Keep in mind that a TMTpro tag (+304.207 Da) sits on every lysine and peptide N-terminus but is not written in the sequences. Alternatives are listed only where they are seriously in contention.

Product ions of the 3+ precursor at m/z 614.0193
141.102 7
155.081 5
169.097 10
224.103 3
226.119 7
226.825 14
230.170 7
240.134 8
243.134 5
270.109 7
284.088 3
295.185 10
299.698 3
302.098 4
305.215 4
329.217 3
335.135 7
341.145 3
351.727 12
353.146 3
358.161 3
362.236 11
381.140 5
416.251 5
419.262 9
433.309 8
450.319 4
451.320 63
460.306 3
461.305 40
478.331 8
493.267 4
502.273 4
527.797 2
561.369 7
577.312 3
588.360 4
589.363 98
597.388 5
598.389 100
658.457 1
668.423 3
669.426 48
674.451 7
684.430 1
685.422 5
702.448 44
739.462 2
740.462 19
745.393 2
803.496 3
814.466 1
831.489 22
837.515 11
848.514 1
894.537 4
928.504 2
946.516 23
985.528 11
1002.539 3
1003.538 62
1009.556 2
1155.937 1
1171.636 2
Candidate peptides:
1) GVQLEDGPAAFK (confidence 0.99)
Molecular formula: C71[13C]14H136N16[15N]4O24 | Monoisotopic mass: 1839.0387 Da | Matched intensity: 85% | Cleavages seen: 11 of 11 | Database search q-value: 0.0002 | Precursor neutral mass: 1839.036 Da | Order not fixed by the main ion series: none
Peak assignments: y1 at 451.320; y2 at 598.389; y2^2 at 299.698; y3 at 669.426; y4 at 740.462; y5 at 837.515; y5^2 at 419.262; y6 at 894.537; y7 at 1009.556; b1 at 362.236; b2 at 461.305; b3 at 589.363; b4 at 702.448; b5 at 831.489; b6 at 946.516; b7 at 1003.538; b9 at 1171.636; b4-18 at 684.430; b4-17 at 685.422; b5-17 at 814.466; b6-18 at 928.504; b7-18 at 985.528; a2 at 433.309; a3 at 561.369; a4 at 674.451; a5 at 803.496; int. PA-28 at 141.102; int. GP at 155.081; int. PA at 169.097; int. GPA at 226.119; int. PAA at 240.134; int. LE at 243.134; int. DGP at 270.109; int. EDG-18 at 284.088; int. EDG at 302.098; int. DGPA at 341.145; int. LED at 358.161; whole tag at 305.215

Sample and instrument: Enzyme used for proteolysis: trypsin. Spectra from Orbitrap Fusion Lumos.